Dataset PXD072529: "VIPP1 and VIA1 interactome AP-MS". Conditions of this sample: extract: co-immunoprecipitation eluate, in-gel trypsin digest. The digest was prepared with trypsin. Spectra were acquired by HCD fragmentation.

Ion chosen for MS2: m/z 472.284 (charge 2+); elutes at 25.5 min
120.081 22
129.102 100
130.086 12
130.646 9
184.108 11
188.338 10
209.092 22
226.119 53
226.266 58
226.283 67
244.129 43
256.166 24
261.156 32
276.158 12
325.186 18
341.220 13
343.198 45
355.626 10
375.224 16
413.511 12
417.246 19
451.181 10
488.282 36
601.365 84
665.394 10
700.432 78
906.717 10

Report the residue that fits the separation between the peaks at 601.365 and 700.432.
Here the gap is 99.067, a match for valine (V) with its residue mass of 99.068.

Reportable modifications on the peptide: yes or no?
The answer is no.

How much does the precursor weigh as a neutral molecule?
942.553 Da, found by subtracting 1.00728 from the m/z and multiplying the difference by 2.

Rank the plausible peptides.
- DKVLAGVNK: firm

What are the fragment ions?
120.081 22 ?
129.102 100 y1-18
130.086 12 y1-17
130.646 9 ?
184.108 11 ?
188.338 10 ?
209.092 22 ?
226.119 53 b2-18
226.266 58 ?
226.283 67 ?
244.129 43 b2
256.166 24 ?
261.156 32 y2
276.158 12 ?
325.186 18 b3-18
341.220 13 internal VLAG
343.198 45 b3
355.626 10 ?
375.224 16 ?
413.511 12 ?
417.246 19 y4
451.181 10 ?
488.282 36 y5
601.365 84 y6
665.394 10 b7-18
700.432 78 y7
906.717 10 ?

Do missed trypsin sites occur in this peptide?
1 missed: after K2.